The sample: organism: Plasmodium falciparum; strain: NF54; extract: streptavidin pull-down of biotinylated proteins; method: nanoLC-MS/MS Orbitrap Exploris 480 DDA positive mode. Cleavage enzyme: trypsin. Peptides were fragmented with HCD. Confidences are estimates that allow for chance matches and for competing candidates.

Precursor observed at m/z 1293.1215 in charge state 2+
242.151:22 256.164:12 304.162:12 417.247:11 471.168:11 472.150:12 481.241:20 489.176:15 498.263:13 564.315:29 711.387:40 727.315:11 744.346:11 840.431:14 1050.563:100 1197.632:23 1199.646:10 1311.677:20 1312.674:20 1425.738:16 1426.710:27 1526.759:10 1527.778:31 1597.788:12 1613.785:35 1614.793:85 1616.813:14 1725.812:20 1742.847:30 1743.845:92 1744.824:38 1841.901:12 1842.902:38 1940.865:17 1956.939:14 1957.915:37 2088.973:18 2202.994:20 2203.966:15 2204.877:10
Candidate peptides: {"AAIQNMDVESTNNFPLEFFIER": "near certain"}
Monoisotopic mass: 2584.2268 Da
Intensity explained: 51%
Bonds covered: 16 of 21
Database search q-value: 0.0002
Neutral mass: 2584.228 Da
Annotated peaks: 242.151 int(IQ); 256.164 b3; 304.162 y2; 417.247 y3; 481.241 b5-17; 489.176 int(QNMD); 498.263 b5; 564.315 y4; 711.387 y5; 727.315 b7-17; 744.346 b7; 840.431 y6; 1050.563 y8; 1197.632 y9; 1311.677 y10; 1312.674 y10 iso1; 1425.738 y11; 1526.759 y12; 1613.785 y13; 1725.812 y14-17; 1742.847 y14; 1841.901 y15; 1956.939 y16